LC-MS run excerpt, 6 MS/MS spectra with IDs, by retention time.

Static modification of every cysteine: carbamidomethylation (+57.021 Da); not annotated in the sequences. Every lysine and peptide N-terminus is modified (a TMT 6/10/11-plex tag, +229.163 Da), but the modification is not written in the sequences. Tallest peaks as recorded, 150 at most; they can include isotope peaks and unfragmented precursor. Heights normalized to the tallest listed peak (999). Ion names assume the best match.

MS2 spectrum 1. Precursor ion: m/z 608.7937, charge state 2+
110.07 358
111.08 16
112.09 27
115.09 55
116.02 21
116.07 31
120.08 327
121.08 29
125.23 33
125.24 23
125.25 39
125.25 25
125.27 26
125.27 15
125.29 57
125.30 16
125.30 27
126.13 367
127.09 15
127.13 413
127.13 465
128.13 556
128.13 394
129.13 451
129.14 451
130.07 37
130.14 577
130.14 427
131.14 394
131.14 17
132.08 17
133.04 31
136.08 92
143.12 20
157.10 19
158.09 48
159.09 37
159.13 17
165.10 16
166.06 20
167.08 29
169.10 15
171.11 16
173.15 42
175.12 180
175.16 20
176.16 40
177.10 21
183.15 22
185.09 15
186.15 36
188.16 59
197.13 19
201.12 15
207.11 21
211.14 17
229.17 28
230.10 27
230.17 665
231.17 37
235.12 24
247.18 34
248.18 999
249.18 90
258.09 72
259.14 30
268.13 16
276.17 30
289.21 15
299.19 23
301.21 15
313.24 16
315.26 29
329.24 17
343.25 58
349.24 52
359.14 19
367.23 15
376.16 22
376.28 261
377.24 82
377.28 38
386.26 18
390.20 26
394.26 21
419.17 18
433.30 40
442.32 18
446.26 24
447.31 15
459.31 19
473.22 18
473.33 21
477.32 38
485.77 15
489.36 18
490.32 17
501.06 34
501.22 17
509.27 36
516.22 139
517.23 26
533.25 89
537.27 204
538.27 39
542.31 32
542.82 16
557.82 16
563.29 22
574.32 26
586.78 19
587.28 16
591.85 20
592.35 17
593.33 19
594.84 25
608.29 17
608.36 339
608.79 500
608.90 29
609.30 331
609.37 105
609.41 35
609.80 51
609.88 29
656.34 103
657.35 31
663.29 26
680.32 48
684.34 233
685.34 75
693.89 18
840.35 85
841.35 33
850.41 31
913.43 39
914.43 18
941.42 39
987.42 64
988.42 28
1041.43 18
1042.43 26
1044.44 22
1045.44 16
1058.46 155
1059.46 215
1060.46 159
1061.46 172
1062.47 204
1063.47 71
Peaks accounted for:
- 175.12: y1
- 276.17: y2
- 533.25: y4
- 680.32: y5
- 840.35: y6
- 377.24: b1
- 537.27: b2
- 684.34: b3
- 941.42: b5
- 158.09: y1-NH3
- 259.14: y2-NH3
- 419.17: y3-NH3
- 516.22: y4-NH3
- 663.29: y5-NH3
- 349.24: a1
- 509.27: a2
- 656.34: a3
- 913.43: a5
- 608.79: precursor++
- 359.14: int PCT
- 112.09: imm R-NH3
- 120.08: imm F
- 133.04: imm C(cam)
- 230.17: intact tag
- 126.13: tag reporter
- 127.13: tag reporter
- 127.13: tag reporter
- 128.13: tag reporter
- 128.13: tag reporter
- 129.13: tag reporter
- 129.14: tag reporter
- 130.14: tag reporter
- 130.14: tag reporter
- 131.14: tag reporter
- 131.14: tag reporter
- 121.08: imm F M+1
- 231.17: intact tag M+1
- 517.23: y4-NH3 M+1
- 538.27: b2 M+1
- 609.30: precursor++ M+1
- 609.80: precursor++ M+2
- 657.35: a3 M+1
- 685.34: b3 M+1
- 841.35: y6 M+1
- 914.43: a5 M+1
Candidates, best first: {"FCFPCTR": 0.95}
Mods: only the fixed ones | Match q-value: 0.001

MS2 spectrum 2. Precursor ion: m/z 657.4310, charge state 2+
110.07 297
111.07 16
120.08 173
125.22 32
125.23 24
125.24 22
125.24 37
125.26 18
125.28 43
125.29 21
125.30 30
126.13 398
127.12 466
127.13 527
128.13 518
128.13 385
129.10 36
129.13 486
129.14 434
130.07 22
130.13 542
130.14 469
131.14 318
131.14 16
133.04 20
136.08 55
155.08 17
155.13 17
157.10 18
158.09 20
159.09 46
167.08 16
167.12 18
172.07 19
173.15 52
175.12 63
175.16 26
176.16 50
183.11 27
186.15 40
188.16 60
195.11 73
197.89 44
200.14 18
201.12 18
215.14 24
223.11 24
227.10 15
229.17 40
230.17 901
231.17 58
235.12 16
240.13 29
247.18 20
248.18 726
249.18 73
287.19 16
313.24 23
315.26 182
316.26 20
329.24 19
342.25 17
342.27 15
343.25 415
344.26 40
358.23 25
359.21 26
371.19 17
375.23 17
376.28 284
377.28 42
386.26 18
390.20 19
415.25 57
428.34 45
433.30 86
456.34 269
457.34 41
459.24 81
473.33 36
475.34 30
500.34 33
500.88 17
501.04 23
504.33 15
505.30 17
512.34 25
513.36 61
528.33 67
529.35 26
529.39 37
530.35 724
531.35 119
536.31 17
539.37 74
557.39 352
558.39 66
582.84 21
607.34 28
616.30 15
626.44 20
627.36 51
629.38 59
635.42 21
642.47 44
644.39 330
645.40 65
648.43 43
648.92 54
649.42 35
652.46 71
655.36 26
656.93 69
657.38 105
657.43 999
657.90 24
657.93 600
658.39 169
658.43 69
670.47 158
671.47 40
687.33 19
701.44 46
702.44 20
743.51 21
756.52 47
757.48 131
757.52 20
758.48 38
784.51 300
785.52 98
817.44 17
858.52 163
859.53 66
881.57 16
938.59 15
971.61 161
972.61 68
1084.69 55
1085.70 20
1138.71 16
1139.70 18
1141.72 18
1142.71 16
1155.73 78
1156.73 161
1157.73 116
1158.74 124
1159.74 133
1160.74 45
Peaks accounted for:
- 376.28: y1
- 433.30: y2
- 530.35: y3
- 644.39: y4
- 757.48: y5
- 858.52: y6
- 971.61: y7
- 343.25: b1
- 456.34: b2
- 557.39: b3
- 670.47: b4
- 784.51: b5
- 881.57: b6
- 938.59: b7
- 512.34: y3-H2O
- 627.36: y4-NH3
- 539.37: b3-H2O
- 652.46: b4-H2O
- 315.26: a1
- 428.34: a2
- 529.39: a3
- 642.47: a4
- 756.52: a5
- 648.43: precursor-H2O++
- 648.92: precursor-NH3++
- 657.43: precursor++
- 155.08: int PG
- 215.14: int LT
- 230.17: intact tag
- 126.13: tag reporter
- 127.12: tag reporter
- 127.13: tag reporter
- 128.13: tag reporter
- 128.13: tag reporter
- 129.13: tag reporter
- 129.14: tag reporter
- 130.13: tag reporter
- 130.14: tag reporter
- 131.14: tag reporter
- 131.14: tag reporter
- 231.17: intact tag M+1
- 316.26: a1 M+1
- 344.26: b1 M+1
- 377.28: y1 M+1
- 457.34: b2 M+1
- 531.35: y3 M+1
- 558.39: b3 M+1
- 645.40: y4 M+1
- 649.42: precursor-NH3++ M+1
- 657.93: precursor++ M+1
- 658.43: precursor++ M+2
- 671.47: b4 M+1
- 757.52: a5 M+1
- 758.48: y5 M+1
- 785.52: b5 M+1
- 859.53: y6 M+1
- 972.61: y7 M+1
Candidates, best first: {"LLTINPGK": 0.99}
Mods: only the fixed ones | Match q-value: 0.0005

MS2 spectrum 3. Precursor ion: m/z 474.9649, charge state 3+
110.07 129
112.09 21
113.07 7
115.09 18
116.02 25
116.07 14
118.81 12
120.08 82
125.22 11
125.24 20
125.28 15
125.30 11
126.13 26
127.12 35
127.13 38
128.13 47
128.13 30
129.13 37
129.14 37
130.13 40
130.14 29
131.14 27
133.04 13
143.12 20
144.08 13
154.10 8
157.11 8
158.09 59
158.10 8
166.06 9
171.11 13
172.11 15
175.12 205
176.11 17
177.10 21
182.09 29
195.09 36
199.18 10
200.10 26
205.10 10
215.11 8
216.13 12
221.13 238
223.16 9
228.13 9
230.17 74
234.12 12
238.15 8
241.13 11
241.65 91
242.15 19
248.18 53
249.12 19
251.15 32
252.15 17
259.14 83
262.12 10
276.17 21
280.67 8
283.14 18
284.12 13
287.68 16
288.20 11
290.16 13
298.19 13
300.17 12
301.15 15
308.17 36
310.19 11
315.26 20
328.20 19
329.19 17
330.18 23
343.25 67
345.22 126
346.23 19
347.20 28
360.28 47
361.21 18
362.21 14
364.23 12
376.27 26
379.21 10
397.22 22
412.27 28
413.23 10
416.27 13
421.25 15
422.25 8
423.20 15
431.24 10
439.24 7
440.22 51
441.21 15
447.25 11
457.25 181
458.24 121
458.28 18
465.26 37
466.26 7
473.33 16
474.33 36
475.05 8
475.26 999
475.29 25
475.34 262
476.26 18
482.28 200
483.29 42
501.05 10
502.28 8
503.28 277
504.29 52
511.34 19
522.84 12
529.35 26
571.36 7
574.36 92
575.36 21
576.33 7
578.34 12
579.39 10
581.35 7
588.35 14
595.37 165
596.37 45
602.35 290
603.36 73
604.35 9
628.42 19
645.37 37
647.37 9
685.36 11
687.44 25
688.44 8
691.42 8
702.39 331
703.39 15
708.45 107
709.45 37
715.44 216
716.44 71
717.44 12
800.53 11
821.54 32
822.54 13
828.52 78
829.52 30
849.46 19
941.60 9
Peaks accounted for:
- 175.12: y1
- 288.20: y2
- 345.22: y3
- 482.28: y4
- 241.65: y4++
- 595.37: y5
- 298.19: y5++
- 708.45: y6
- 821.54: y7
- 343.25: b1
- 503.28: b2
- 602.35: b3
- 715.44: b4
- 828.52: b5
- 941.60: b6
- 157.11: y1-H2O
- 158.09: y1-NH3
- 328.20: y3-NH3
- 465.26: y4-NH3
- 578.34: y5-NH3
- 691.42: y6-NH3
- 315.26: a1
- 574.36: a3
- 687.44: a4
- 800.53: a5
- 143.12: int GI-CO
- 171.11: int GI
- 195.09: int HG
- 223.16: int LH-CO
- 251.15: int LH
- 308.17: int LHG
- 364.23: int LLH
- 421.25: int LLHG
- 110.07: imm H
- 112.09: imm R-NH3
- 133.04: imm C(cam)
- 230.17: intact tag
- 126.13: tag reporter
- 127.12: tag reporter
- 127.13: tag reporter
- 128.13: tag reporter
- 128.13: tag reporter
- 129.13: tag reporter
- 129.14: tag reporter
- 130.13: tag reporter
- 130.14: tag reporter
- 131.14: tag reporter
- 242.15: y4++ M+1
- 346.23: y3 M+1
- 466.26: y4-NH3 M+1
- 483.29: y4 M+1
- 504.29: b2 M+1
- 575.36: a3 M+1
- 596.37: y5 M+1
- 603.36: b3 M+1
- 604.35: b3 M+2
- 688.44: a4 M+1
- 709.45: y6 M+1
- 716.44: b4 M+1
- 717.44: b4 M+2
- 822.54: y7 M+1
- 829.52: b5 M+1
Candidates, best first: {"LCVLLLHGIR": 0.99}
Mods: only the fixed ones | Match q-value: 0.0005

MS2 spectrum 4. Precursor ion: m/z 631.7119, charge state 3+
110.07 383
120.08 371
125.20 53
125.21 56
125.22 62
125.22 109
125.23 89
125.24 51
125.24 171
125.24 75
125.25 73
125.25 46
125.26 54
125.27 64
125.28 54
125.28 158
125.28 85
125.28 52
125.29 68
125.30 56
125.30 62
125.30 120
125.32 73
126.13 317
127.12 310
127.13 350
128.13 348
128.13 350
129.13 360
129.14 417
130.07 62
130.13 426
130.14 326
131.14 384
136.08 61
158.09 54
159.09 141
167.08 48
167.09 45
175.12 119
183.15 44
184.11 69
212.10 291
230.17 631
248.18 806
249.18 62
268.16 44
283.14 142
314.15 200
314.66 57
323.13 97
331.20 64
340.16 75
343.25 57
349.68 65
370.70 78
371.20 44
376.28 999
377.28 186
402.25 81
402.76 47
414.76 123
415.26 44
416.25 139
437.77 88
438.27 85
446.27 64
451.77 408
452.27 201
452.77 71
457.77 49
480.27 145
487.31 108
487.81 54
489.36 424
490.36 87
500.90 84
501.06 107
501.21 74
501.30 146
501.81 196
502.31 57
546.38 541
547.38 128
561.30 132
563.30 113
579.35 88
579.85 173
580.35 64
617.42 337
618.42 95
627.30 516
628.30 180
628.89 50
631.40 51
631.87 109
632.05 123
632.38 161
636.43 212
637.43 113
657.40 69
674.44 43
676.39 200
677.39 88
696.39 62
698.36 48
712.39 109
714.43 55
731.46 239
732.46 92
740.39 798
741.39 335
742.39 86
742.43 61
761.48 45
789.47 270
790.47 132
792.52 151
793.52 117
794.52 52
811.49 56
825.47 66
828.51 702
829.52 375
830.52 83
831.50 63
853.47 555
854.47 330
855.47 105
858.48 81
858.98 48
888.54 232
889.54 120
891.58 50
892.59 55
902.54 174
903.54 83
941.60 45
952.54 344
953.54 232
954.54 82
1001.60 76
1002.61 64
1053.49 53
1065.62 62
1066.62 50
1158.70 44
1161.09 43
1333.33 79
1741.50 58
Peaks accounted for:
- 376.28: y1
- 489.36: y2
- 546.38: y3
- 617.42: y4
- 731.46: y5
- 828.51: y6
- 414.76: y6++
- 941.60: y7
- 480.27: b2
- 627.30: b3
- 740.39: b4
- 853.47: b5
- 952.54: b6
- 1065.62: b7
- 714.43: y5-NH3
- 811.49: y6-NH3
- 563.30: b3-CH4SO
- 676.39: b4-CH4SO
- 789.47: b5-CH4SO
- 888.54: b6-CH4SO
- 712.39: a4
- 825.47: a5
- 283.14: int PNA
- 340.16: int PNAG
- 136.08: imm Y
- 230.17: intact tag
- 126.13: tag reporter
- 127.12: tag reporter
- 127.13: tag reporter
- 128.13: tag reporter
- 128.13: tag reporter
- 129.13: tag reporter
- 129.14: tag reporter
- 130.13: tag reporter
- 130.14: tag reporter
- 131.14: tag reporter
- 377.28: y1 M+1
- 415.26: y6++ M+1
- 490.36: y2 M+1
- 547.38: y3 M+1
- 618.42: y4 M+1
- 628.30: b3 M+1
- 677.39: b4-CH4SO M+1
- 732.46: y5 M+1
- 741.39: b4 M+1
- 742.39: b4 M+2
- 790.47: b5-CH4SO M+1
- 829.52: y6 M+1
- 830.52: y6 M+2
- 854.47: b5 M+1
- 855.47: b5 M+2
- 889.54: b6-CH4SO M+1
- 953.54: b6 M+1
- 954.54: b6 M+2
- 1066.62: b7 M+1
Candidates, best first: {"SYM[Oxidation]LLVLPNAGIK": 0.99}
Mods: oxidation on M3 | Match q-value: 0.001

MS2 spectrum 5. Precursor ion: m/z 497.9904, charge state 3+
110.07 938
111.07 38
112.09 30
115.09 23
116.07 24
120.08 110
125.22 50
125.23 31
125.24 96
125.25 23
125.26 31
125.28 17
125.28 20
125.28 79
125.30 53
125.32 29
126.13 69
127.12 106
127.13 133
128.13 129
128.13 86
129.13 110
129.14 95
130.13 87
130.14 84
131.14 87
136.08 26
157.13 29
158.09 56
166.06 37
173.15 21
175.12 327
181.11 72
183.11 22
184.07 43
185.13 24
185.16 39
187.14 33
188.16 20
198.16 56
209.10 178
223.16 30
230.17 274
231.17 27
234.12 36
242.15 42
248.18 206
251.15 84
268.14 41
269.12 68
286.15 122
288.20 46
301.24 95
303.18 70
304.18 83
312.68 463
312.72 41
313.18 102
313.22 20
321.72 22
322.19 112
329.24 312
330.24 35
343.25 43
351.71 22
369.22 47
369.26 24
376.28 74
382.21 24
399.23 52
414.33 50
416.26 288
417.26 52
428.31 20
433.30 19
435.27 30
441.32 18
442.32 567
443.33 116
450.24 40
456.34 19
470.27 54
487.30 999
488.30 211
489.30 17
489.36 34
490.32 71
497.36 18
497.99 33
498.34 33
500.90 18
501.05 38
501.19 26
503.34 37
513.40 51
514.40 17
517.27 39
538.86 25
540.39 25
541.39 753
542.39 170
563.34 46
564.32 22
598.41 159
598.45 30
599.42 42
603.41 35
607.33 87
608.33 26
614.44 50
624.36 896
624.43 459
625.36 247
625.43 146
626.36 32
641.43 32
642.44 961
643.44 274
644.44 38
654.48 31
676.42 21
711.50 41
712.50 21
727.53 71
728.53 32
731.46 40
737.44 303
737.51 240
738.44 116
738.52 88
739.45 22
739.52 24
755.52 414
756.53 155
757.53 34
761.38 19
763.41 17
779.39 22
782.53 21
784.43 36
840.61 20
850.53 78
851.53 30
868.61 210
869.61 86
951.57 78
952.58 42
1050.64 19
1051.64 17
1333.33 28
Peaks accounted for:
- 175.12: y1
- 303.18: y2
- 416.26: y3
- 487.30: y4
- 624.36: y5
- 312.68: y5++
- 737.44: y6
- 369.22: y6++
- 850.53: y7
- 951.57: y8
- 1050.64: y9
- 329.24: b1
- 442.32: b2
- 541.39: b3
- 642.44: b4
- 755.52: b5
- 868.61: b6
- 503.34: b7++
- 538.86: b8++
- 158.09: y1-NH3
- 286.15: y2-NH3
- 399.23: y3-NH3
- 470.27: y4-NH3
- 607.33: y5-NH3
- 624.43: b4-H2O
- 737.51: b5-H2O
- 301.24: a1
- 414.33: a2
- 513.40: a3
- 614.44: a4
- 727.53: a5
- 840.61: a6
- 497.99: precursor+++
- 157.13: int AL-CO
- 181.11: int HA-CO
- 185.13: int AL
- 209.10: int HA
- 223.16: int LH-CO
- 242.15: int LQ
- 251.15: int LH
- 313.18: int ALQ
- 322.19: int LHA
- 435.27: int LLHA
- 450.24: int HALQ
- 110.07: imm H
- 112.09: imm R-NH3
- 230.17: intact tag
- 126.13: tag reporter
- 127.12: tag reporter
- 127.13: tag reporter
- 128.13: tag reporter
- 128.13: tag reporter
- 129.13: tag reporter
- 129.14: tag reporter
- 130.13: tag reporter
- 130.14: tag reporter
- 131.14: tag reporter
- 111.07: imm H M+1
- 231.17: intact tag M+1
- 330.24: b1 M+1
- 417.26: y3 M+1
- 443.33: b2 M+1
- 488.30: y4 M+1
- 489.30: y4 M+2
- 514.40: a3 M+1
- 542.39: b3 M+1
- 608.33: y5-NH3 M+1
- 625.36: y5 M+1
- 625.43: b4-H2O M+1
- 626.36: y5 M+2
- 643.44: b4 M+1
- 644.44: b4 M+2
- 728.53: a5 M+1
- 738.44: y6 M+1
- 738.52: b5-H2O M+1
- 739.45: y6 M+2
- 739.52: b5-H2O M+2
- 756.53: b5 M+1
- 757.53: b5 M+2
- 851.53: y7 M+1
- 869.61: b6 M+1
- 952.58: y8 M+1
- 1051.64: y9 M+1
Candidates, best first: {"VLVTLLHALQR": 0.99}
Mods: only the fixed ones | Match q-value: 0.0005

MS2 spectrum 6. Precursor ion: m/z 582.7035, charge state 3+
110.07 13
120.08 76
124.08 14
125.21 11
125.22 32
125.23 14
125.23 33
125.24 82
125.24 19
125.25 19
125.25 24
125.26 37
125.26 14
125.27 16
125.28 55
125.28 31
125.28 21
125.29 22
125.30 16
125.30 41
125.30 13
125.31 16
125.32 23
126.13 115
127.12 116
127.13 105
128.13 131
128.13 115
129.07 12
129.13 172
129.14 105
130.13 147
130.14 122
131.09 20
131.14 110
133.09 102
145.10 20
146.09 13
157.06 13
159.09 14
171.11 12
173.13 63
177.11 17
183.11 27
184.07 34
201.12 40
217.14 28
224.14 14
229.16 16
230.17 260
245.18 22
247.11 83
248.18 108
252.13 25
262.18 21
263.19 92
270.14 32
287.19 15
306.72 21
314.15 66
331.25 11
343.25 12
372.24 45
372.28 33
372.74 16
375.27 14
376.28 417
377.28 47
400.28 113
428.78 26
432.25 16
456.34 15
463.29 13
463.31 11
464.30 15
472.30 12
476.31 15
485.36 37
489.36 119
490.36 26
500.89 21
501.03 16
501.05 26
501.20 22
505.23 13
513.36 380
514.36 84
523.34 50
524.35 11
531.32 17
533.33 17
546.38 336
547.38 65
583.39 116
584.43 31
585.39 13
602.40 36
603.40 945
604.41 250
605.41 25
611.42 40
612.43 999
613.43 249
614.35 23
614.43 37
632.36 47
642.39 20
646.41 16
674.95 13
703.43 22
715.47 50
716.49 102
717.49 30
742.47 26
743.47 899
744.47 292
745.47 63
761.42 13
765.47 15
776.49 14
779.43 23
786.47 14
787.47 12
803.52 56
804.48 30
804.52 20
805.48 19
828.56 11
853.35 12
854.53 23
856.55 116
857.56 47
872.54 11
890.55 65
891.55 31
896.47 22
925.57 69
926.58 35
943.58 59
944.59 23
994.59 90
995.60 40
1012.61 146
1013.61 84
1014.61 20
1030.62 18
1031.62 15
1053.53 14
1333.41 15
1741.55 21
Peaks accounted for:
- 376.28: y1
- 489.36: y2
- 245.18: y2++
- 546.38: y3
- 603.40: y4
- 716.49: y5
- 803.52: y6
- 890.55: y7
- 287.19: b1
- 400.28: b2
- 513.36: b3
- 612.43: b4
- 743.47: b5
- 856.55: b6
- 943.58: b7
- 1030.62: b8
- 585.39: y4-H2O
- 872.54: y7-H2O
- 925.57: b7-H2O
- 1012.61: b8-H2O
- 372.28: a2
- 485.36: a3
- 584.43: a4
- 715.47: a5
- 828.56: a6
- 171.11: int IG
- 173.13: int IS-CO
- 183.11: int IS-H2O
- 201.12: int IS
- 230.17: intact tag
- 126.13: tag reporter
- 127.12: tag reporter
- 127.13: tag reporter
- 128.13: tag reporter
- 128.13: tag reporter
- 129.13: tag reporter
- 129.14: tag reporter
- 130.13: tag reporter
- 130.14: tag reporter
- 131.14: tag reporter
- 377.28: y1 M+1
- 490.36: y2 M+1
- 514.36: b3 M+1
- 547.38: y3 M+1
- 604.41: y4 M+1
- 605.41: y4 M+2
- 613.43: b4 M+1
- 614.43: b4 M+2
- 717.49: y5 M+1
- 744.47: b5 M+1
- 745.47: b5 M+2
- 804.52: y6 M+1
- 857.56: b6 M+1
- 891.55: y7 M+1
- 926.58: b7-H2O M+1
- 944.59: b7 M+1
- 1013.61: b8-H2O M+1
- 1014.61: b8-H2O M+2
- 1031.62: b8 M+1
Candidates, best first: {"GLIVMISSIGGLK": 0.99}
Mods: only the fixed ones | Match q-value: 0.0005

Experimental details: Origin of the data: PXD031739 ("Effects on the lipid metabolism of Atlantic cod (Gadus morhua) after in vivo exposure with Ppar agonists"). Species: Gadus morhua. Juvenile male Atlantic cod were injected with the Ppar agonists WY-14,643 or GW501516 at low and high dose, or with solvent control. Liver proteomics with TMT 10-plex labelling was used to study effects on lipid metabolism. Proteolysis was carried out with trypsin. Instrument: Q Exactive; fragmentation: HCD.